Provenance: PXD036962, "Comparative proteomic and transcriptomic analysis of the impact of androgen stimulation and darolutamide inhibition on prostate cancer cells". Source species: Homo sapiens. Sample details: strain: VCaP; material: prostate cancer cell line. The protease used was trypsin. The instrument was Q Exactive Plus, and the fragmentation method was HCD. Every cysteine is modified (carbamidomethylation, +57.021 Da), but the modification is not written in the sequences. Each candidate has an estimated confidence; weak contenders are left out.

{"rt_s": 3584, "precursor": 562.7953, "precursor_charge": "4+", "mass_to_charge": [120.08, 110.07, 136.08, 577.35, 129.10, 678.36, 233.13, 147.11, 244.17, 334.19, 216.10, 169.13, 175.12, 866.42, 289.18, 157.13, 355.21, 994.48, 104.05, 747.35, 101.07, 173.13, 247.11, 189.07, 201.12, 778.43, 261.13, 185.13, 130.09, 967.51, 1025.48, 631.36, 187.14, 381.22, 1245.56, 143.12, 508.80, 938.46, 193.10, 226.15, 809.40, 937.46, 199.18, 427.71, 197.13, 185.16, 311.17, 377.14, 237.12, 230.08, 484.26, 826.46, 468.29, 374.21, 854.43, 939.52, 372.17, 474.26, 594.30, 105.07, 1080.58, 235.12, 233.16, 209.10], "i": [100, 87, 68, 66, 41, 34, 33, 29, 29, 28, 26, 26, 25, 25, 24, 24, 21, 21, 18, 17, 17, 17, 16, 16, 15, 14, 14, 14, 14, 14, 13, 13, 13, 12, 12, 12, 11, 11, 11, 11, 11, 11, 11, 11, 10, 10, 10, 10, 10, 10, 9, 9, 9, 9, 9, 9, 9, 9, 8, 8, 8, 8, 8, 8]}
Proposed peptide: M(+15.99)LINQHTLLFGGDTNPVHPK
Est. probability: 90%
Alternative assignments: n/a
Formula: C100H158N28O29S | Calculated mass: 2247.1470 Da | Bond coverage: 9 of 19 | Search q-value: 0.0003 | From protein: [Pyruvate dehydrogenase (acetyl-transferring)] kinase isozyme 3, mitochondrial (PDK3, Q15120) | Position in protein: 163-182 | Taxon: Homo sapiens | Measured neutral mass: 2247.152 Da | Order not fixed by the main ion series: M1-L2, N4-T7, F10-N15, P16-V17
Ion assignments: immonium Q (101.07), immonium M (104.05), immonium H (110.07), immonium F (120.08), y1-H2O (129.10), y1-NH3 (130.09), y1 (147.11), b2-CH4SO (197.13), int. TN (216.10), y2-H2O (226.15), int. GGD (230.08), a2 (233.13), int. HP (235.12), y2 (244.17), b2 (261.13), y5++ (289.18), int. NPV (311.17), int. PVH (334.19), b3 (374.21), int. FGGD (377.14), y3 (381.22), b7++ (427.71), b8++ (484.26), y5 (577.35), b8 (967.51), b18-NH3++ (994.48), b9 (1080.58)